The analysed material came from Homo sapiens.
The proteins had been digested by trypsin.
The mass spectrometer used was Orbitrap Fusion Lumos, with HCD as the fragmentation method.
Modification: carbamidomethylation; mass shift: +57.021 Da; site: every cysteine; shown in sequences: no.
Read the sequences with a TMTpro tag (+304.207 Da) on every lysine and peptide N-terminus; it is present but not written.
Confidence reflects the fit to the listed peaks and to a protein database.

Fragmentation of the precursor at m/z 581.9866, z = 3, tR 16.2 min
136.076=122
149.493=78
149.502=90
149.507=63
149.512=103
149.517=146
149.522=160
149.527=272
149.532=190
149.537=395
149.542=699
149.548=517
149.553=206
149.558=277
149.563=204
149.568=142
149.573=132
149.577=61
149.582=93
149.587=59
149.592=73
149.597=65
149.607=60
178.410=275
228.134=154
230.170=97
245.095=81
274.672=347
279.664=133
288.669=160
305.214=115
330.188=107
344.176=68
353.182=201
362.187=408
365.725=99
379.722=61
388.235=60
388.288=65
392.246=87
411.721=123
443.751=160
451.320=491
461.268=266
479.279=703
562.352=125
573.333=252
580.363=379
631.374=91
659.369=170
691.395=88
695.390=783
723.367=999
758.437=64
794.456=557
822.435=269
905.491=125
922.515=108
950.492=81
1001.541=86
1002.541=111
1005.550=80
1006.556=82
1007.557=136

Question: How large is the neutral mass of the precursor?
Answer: 1742.938 Da, i.e. (m/z − 1.00728) × 3.

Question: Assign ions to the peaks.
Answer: 723.37 [b4+], 695.39 [y3+], 479.28 [b2+], 794.46 [y4+], 451.32 [y1+], 580.36 [y2+], 822.44 [b5+], 461.27 [b2-H2O+], 659.37 [b4-CH4SO+], 905.49 [y5-NH3+], 562.35 [y2-H2O+], 305.21 [intact tag], 922.52 [y5+], 392.25 [b1+], 950.49 [b6+], 758.44 [b5-CH4SO+]

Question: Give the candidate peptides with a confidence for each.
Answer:
* SSPM[+15.9949]VQVDEK - 99%

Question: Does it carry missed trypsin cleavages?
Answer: No.